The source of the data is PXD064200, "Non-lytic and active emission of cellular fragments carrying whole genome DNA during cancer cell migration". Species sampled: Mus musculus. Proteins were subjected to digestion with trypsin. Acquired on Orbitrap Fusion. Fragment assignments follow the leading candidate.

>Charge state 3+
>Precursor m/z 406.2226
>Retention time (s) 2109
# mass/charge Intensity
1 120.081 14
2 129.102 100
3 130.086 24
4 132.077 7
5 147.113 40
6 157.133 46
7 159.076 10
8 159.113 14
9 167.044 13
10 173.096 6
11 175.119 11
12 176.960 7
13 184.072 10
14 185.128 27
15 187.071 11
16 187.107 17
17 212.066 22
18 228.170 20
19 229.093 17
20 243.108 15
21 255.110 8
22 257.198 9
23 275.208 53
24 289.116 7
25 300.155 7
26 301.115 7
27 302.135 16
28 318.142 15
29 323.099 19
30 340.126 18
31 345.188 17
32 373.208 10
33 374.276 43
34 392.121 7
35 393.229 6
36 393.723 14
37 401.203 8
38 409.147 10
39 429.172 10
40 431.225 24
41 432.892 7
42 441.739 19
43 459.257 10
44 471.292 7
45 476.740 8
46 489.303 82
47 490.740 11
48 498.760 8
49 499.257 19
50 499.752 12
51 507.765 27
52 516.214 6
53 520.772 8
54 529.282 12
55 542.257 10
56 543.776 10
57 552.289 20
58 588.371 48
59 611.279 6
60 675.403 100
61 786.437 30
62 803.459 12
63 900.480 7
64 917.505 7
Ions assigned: 675.403 [y6+] | 129.102 [y1-H2O+] | 489.303 [y4+] | 275.208 [y2+] | 588.371 [y5+] | 157.133 [a2+] | 374.276 [y3+] | 147.113 [y1+] | 786.437 [y7-NH3+] | 507.765 [y9-H2O++] | 185.128 [b2+] | 130.086 [y1-NH3+] | 552.289 [y10++] | 228.170 [int(VK)] | 187.107 [int(SV)] | 302.135 [int(SVD)] | 243.108 [int(NQ)] | 393.723 [y7-NH3++] | 159.113 [int(SV-CO)] | 803.459 [y7+] | 187.071 [int(AS(fo))] | 159.076 [int(AS(fo)-CO)] | 429.172 [int(AS(fo)NQ)] | 543.776 [y10-NH3++] | 542.257 [b5+] | 459.257 [y8++] | 257.198 [y2-H2O+] | 401.203 [int(SVDV)] | 917.505 [y8+] | 300.155 [b3+] | 900.480 [y8-NH3+] | 301.115 [int(AS(fo)N)] | 471.292 [y4-H2O+] | 611.279 [b6-H2O+] | 393.229 [y7-H2O++]
Proposed peptide: IAS(fo)NQSVDVKK
Match probability: 85%
Also possible: none
Mods: formylation on S3; Chemical formula: C51H89N15O19; Calculated monoisotopic mass: 1215.6459 Da; Mass error: +0.0 ppm; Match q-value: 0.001; Neutral mass: 1215.646 Da; Residues the ladder does not order: none